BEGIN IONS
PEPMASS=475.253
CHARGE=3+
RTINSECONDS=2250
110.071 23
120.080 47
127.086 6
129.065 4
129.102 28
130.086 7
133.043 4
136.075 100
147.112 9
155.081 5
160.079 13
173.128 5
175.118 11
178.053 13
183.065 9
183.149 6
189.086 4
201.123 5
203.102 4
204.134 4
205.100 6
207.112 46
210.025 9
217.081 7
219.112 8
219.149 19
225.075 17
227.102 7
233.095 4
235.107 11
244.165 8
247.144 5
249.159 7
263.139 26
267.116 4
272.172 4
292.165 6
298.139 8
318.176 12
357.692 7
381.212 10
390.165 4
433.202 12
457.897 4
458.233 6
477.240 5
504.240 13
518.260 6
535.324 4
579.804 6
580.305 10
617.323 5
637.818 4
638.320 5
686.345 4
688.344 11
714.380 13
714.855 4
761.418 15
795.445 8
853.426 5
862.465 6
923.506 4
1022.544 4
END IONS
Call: FVDTVTPEYKPK (99%)
Theoretical neutral mass: 1422.7395 Da
Share of listed intensity explained: 40%
Bond coverage: 6 of 11
Taxon: Brassica napus
Measured neutral mass: 1422.737 Da
Stretches of unproven order: F1-V2, D3-V5, P7-E8, Y9-K10
Assignments: Imm-F at 120.080 | y1-H2O at 129.102 | y1-NH3 at 130.086 | Imm-Y at 136.075 | y1 at 147.112 | a2 at 219.149 | y2 at 244.165 | b2 at 247.144 | y6++ at 381.212 | int PEY at 390.165 | int PEYK at 518.260 | y4 at 535.324 | y10-H2O++ at 580.305 | y6 at 761.418 | y7 at 862.465

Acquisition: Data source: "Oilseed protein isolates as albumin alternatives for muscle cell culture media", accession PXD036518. Alkaline extraction (pH 12.5), acid precipitation (pH 4.5), resolubilization at pH 7.2, 3 kDa ultrafiltration; DTT/IAA, S-trap trypsin digestion; nanoLC C18 100-min gradient, Orbitrap Exploris 480 DDA. Conditions of this sample: organism: Brassica napus; material: rapeseed protein isolate; extract: alkaline extraction, acid precipitation, soluble at pH 7.2, ultrafiltration 3 kDa. Proteolysis: trypsin. Note that the data were acquired on Orbitrap Exploris 480 with HCD fragmentation.